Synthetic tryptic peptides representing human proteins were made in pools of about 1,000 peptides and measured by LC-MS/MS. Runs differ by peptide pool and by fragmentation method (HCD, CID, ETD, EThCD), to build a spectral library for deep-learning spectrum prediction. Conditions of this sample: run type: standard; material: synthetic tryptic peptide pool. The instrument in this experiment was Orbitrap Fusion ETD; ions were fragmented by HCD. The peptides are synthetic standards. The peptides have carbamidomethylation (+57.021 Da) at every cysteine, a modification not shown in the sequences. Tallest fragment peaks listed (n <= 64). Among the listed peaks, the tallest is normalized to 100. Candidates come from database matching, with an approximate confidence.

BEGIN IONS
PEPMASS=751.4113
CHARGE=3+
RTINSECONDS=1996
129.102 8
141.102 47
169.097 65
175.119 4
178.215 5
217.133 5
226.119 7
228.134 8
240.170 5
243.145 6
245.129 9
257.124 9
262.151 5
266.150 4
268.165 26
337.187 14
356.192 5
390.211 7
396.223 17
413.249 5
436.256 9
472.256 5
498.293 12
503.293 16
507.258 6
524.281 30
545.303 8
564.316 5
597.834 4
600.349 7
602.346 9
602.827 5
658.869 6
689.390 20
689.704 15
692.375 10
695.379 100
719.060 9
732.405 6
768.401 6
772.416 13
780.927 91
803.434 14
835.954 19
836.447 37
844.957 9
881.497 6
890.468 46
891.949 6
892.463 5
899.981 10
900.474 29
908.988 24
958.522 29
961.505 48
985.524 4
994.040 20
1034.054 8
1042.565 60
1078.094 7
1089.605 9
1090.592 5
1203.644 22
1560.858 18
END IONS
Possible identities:
1. PAPAVQQPFINKASNSVLQSR (prob. 0.99)
Modifications: none
Calculated monoisotopic mass: 2251.2073 Da
Error: +2.1 ppm
Intensity explained: 90%
Bonds covered: 19 of 20
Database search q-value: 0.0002
Precursor neutral mass: 2251.212 Da
Labelled peaks: a2 (141.102); b2 (169.097); y1 (175.119); int PF-CO (217.133); int QP (226.119); int VQ (228.134); y4-H2O 2+ (243.145); int PF (245.129); int QQ (257.124); y2 (262.151); b3 (266.150); int PAV (268.165); b4 (337.187); int VQQ (356.192); y3 (390.211); int PAVQ (396.223); b5 (436.256); y9-H2O 2+ (472.256); y4 (503.293); int PAVQQ (524.281); y10 2+ (545.303); b6 (564.316); int PFINK (600.349); y12 2+ (658.869); y6 (689.390); b7 (692.375); y19 3+ (695.379); y20 3+ (719.060); y13 2+ (732.405); y14 2+ (780.927); y7 (803.434); y15-H2O 2+ (835.954); y15-NH3 2+ (836.447); y15 2+ (844.957); y8 (890.468); y16-H2O 2+ (899.981); y16-NH3 2+ (900.474); y16 2+ (908.988); y17 2+ (958.522); y9 (961.505); y18-NH3 2+ (985.524); y18 2+ (994.040); y19-NH3 2+ (1034.054); y19 2+ (1042.565); y20 2+ (1078.094); y10 (1089.605); y10 isotope (1090.592); y11 (1203.644); y14 (1560.858)